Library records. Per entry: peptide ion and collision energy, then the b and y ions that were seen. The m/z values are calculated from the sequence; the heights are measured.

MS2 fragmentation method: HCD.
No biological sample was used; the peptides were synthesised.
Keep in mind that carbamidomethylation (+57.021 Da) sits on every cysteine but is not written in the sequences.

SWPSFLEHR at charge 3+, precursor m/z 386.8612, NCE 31
[175.119, 28] y1
[274.119, 26] b2
[277.656, 3] y4^2+
[312.178, 48] y2
[351.190, 5] y5^2+
[394.706, 7] y6^2+
[441.220, 27] y3
[443.233, 17] y7^2+
[554.305, 38] y4
[701.373, 52] y5
[788.405, 100] y6

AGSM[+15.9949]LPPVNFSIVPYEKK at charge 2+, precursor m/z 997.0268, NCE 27
[147.113, 3] y1
[216.098, 2] b3
[275.208, 9] y2
[363.133, 21] b4
[404.250, 2] y3
[476.217, 32] b5
[567.314, 1] y4
[573.270, 6] b6
[664.366, 61] y5
[759.422, 100] y13^2+
[763.435, 12] y6
[769.391, 7] b8
[815.964, 4] y14^2+
[883.434, 3] b9
[923.974, 2] b17^2+
[932.997, 3] y16^2+
[961.508, 2] y17^2+
[963.551, 5] y8
[1030.503, 3] b10
[1110.619, 5] y9
[1117.535, 2] b11
[1224.662, 14] y10
[1230.619, 5] b12
[1323.731, 2] y11
[1329.687, 12] b13
[1420.783, 16] y12
[1517.836, 85] y13
[1630.920, 5] y14

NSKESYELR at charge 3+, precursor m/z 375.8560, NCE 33
[175.119, 93] y1
[202.082, 3] b2
[288.203, 83] y2
[330.177, 3] b3
[355.161, 3] b6^2+
[417.246, 100] y3
[459.220, 3] b4
[506.259, 3] y8^2+
[546.252, 6] b5
[580.309, 18] y4
[667.341, 30] y5
[796.384, 32] y6

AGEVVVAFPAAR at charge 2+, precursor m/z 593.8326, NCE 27
[129.066, 9] b2
[175.119, 2] y1
[258.108, 55] b3
[357.177, 60] b4
[366.214, 1] y7^2+
[414.246, 30] y4
[456.245, 41] b5
[555.314, 12] b6
[561.314, 46] y5
[626.351, 7] b7
[632.352, 78] y6
[731.420, 100] y7
[773.419, 2] b8
[830.488, 58] y8
[929.557, 7] y9

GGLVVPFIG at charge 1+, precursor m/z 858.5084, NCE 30
[189.123, 8] y2
[228.134, 39] b3
[327.203, 100] b4
[336.192, 9] y3
[426.271, 14] b5
[433.245, 81] y4
[532.313, 11] y5
[670.392, 4] b7
[783.476, 3] b8